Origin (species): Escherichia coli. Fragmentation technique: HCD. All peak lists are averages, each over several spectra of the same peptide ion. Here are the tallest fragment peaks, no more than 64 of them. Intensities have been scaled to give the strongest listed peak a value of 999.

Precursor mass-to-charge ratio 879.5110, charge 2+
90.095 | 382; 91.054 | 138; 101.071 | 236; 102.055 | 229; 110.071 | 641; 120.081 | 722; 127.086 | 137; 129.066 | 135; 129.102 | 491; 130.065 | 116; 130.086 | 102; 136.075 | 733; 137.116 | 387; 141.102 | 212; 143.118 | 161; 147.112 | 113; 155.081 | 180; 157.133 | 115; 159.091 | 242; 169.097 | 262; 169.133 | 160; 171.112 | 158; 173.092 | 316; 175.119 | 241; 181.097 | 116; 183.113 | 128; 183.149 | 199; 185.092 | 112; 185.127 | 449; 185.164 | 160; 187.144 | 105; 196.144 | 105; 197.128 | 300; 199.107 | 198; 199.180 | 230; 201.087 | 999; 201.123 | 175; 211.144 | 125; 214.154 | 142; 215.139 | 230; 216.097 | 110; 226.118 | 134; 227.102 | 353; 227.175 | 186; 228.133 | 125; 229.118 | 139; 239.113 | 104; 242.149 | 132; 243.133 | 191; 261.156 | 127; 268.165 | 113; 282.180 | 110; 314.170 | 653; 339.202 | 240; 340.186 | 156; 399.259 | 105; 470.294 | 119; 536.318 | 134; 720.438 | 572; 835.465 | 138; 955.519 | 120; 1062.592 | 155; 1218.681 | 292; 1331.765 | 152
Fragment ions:
102.06 → imm. E
110.07 → imm. H
173.09 → a2
185.13 → y1
201.09 → b2
314.17 → b3
399.26 → y3
470.29 → y4
720.44 → y6
835.47 → y7
1062.59 → y9
1218.68 → y11
1331.77 → y12
Likeliest peptide: AELLLGVNIDHIATLR[Label:13C(6)15N(4)] 0.99
Elemental formula: C72[13C]6H134N18[15N]4O23
Calculated monoisotopic mass: 1757.0075 Da
Backbone bonds with an ion: 10 of 15
Protein's organism: Escherichia coli
Order taken from the database: A1-E2, G6-V7, N8-I9, H11-I12, T14-L15